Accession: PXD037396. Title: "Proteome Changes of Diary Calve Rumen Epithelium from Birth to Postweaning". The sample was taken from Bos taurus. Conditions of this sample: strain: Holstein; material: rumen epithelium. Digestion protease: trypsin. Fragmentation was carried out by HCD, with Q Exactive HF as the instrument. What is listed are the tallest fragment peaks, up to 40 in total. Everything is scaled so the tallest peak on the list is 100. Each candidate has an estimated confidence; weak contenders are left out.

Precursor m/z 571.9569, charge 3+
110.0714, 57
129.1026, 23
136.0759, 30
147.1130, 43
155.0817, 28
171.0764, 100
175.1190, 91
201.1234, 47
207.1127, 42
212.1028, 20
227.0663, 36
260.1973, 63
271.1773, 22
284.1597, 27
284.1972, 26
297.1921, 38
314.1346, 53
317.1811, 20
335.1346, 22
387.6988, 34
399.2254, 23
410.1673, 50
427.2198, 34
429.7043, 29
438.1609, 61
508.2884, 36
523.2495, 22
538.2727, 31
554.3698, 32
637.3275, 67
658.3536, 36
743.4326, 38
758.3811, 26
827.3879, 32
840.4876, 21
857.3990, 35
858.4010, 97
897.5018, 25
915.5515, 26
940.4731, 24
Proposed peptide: TPLERDDLHESVFR, probability 90%
Mods: none | Chemical formula: C74H116N22O25 | Precursor mass error: +0.4 ppm | Intensity explained: 27% | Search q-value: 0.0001 | Source protein: Dystonin (DST, A0AAA9SCC2) | Location: 1188-1201 | Order taken from the database: L3-D7, S11-F13
Assigned peaks:
110.0714, 57 = imm. H
129.1026, 23 = unknown
136.0759, 30 = unknown
147.1130, 43 = unknown
155.0817, 28 = unknown
171.0764, 100 = unknown
175.1190, 91 = y1
201.1234, 47 = unknown
207.1127, 42 = unknown
212.1028, 20 = unknown
227.0663, 36 = unknown
260.1973, 63 = unknown
271.1773, 22 = unknown
284.1597, 27 = unknown
284.1972, 26 = a3
297.1921, 38 = unknown
314.1346, 53 = unknown
317.1811, 20 = unknown
335.1346, 22 = unknown
387.6988, 34 = y6^2
399.2254, 23 = unknown
410.1673, 50 = unknown
427.2198, 34 = unknown
429.7043, 29 = unknown
438.1609, 61 = unknown
508.2884, 36 = y4
523.2495, 22 = unknown
538.2727, 31 = y13^3
554.3698, 32 = unknown
637.3275, 67 = y5
658.3536, 36 = unknown
743.4326, 38 = unknown
758.3811, 26 = y12^2
827.3879, 32 = b7
840.4876, 21 = unknown
857.3990, 35 = unknown
858.4010, 97 = unknown
897.5018, 25 = unknown
915.5515, 26 = unknown
940.4731, 24 = b8